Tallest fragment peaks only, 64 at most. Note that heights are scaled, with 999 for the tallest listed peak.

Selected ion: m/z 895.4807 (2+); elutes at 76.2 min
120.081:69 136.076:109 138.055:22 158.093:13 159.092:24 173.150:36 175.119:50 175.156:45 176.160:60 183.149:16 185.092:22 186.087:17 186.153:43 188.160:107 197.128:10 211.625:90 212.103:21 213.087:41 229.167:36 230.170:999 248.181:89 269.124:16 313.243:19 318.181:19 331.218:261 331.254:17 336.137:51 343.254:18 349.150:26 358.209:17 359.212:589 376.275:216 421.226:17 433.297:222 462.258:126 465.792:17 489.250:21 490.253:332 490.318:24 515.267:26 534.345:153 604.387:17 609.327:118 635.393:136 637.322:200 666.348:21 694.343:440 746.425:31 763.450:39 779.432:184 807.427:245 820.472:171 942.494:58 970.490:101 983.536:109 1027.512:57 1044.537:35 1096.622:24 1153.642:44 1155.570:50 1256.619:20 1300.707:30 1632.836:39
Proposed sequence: (+229.16)-EMFGLYGQTTGK(+229.16)
Est. probability: 99%
Mods: a TMT 6/10/11-plex tag on the N-terminus and a TMT 6/10/11-plex tag on K12
Formula: C75[13C]8H130N16[15N]2O23S
Error: -1.0 ppm
Cleavages seen: 11 of 11
Precursor neutral mass: 1788.947 Da
Ions assigned: 120.081 [imm(F)] | 136.076 [imm(Y)] | 158.093 [int(GQ-CO)] | 186.087 [int(GQ)] | 230.170 [intact tag] | 318.181 [int(FGL)] | 331.218 [a1] | 336.137 [int(MFG)] | 349.150 [int(YGQ)] | 359.212 [b1] | 376.275 [y1] | 433.297 [y2] | 462.258 [a2] | 490.253 [b2] | 534.345 [y3] | 609.327 [a3] | 635.393 [y4] | 637.322 [b3] | 666.348 [a4] | 694.343 [b4] | 746.425 [y5-NH3] | 763.450 [y5] | 779.432 [a5] | 807.427 [b5] | 820.472 [y6] | 942.494 [a6] | 970.490 [b6] | 983.536 [y7] | 1027.512 [b7] | 1096.622 [y8] | 1153.642 [y9] | 1155.570 [b8] | 1256.619 [b9] | 1300.707 [y10]

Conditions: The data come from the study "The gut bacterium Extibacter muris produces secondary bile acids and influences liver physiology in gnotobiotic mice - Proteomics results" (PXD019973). Organism: Mus musculus. Sample details: material: liver. Protease: trypsin. Instrument = Q Exactive HF.